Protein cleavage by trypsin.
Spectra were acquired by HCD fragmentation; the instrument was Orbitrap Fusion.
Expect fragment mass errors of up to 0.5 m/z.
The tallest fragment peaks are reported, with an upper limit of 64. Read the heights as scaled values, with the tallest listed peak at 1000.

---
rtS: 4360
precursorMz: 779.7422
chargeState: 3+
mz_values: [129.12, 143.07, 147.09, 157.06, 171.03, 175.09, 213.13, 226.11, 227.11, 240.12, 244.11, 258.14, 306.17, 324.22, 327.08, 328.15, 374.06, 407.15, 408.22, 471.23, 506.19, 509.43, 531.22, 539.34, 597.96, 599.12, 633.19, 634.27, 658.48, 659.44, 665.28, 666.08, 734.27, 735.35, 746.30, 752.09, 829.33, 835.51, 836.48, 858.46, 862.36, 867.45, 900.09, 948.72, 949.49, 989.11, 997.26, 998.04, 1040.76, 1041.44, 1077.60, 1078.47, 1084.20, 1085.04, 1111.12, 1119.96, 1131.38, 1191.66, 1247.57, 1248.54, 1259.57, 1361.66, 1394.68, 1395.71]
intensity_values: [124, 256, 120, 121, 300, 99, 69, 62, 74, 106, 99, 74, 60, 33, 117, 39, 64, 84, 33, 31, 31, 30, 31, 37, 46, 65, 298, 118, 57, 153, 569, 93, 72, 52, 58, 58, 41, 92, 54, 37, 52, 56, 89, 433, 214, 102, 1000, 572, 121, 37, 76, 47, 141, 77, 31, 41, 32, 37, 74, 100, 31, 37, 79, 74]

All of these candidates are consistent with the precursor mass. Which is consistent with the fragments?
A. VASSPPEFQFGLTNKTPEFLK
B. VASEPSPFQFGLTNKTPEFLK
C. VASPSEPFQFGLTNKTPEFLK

VASSPPEFQFGLTNKTPEFLK (A).

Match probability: 99%
Ion assignments: 147.09: y1, 407.15: y3, 633.19: y5, 734.27: y6, 862.36: y7, 1077.60: y9, 1247.57: y11, 1394.68: y12, 835.51: y14++, 900.09: y15++, 948.72: y16++, 997.26: y17++, 665.28: y17+++, 1040.76: y18++, 1084.20: y19++, 171.03: b2, 258.14: b3, 1361.66: b13, 129.12: y1-H2O, 240.12: b3-H2O, 327.08: b4-H2O, 143.07: a2, 634.27: y5 iso1, 1078.47: y9 iso1, 1395.71: y12 iso1